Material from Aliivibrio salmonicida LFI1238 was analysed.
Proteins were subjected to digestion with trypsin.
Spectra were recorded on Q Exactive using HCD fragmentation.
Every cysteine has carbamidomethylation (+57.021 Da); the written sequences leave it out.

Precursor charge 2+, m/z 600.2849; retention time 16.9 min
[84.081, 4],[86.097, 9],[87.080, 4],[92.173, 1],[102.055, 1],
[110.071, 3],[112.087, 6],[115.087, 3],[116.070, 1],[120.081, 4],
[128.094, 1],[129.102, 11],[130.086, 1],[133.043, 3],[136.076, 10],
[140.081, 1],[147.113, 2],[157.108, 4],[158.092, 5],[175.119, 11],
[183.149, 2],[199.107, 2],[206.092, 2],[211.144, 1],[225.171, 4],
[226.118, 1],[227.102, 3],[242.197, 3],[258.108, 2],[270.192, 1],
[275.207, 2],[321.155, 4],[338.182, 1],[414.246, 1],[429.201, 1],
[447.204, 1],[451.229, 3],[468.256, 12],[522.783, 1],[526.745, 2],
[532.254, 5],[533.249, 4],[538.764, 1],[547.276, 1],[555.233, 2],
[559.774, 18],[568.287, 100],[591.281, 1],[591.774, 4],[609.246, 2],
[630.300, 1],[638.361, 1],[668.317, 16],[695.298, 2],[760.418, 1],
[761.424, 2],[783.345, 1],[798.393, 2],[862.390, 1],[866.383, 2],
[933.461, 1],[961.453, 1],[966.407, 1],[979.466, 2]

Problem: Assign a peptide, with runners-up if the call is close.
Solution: RLM[Oxidation]DLGCYR
P(correct): 99%

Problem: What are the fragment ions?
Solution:
- Imm-L/I, 86.097
- Imm-R-NH3, 112.087
- Imm-C(cam), 133.043
- Imm-Y, 136.076
- y1-H2O, 157.108
- y1-NH3, 158.092
- y1, 175.119
- a2, 242.197
- b2, 270.192
- y2-NH3, 321.155
- y2, 338.182
- b4-CH4SO, 468.256
- b4, 532.254
- y4, 555.233
- parent-CH4SO²⁺, 568.287
- parent-H2O²⁺, 591.281
- parent-NH3²⁺, 591.774
- b6-CH4SO, 638.361
- y5, 668.317
- y6, 783.345
- b7-CH4SO, 798.393
- b7, 862.390
- y7-CH4SO, 866.383
- b8-CH4SO, 961.453
- y8-CH4SO, 979.466

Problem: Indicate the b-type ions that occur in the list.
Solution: b2, b4 and b7.

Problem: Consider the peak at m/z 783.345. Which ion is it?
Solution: The signal at m/z 783.345 corresponds to y6, namely the last 6 residues (DLGCYR), charge 1+.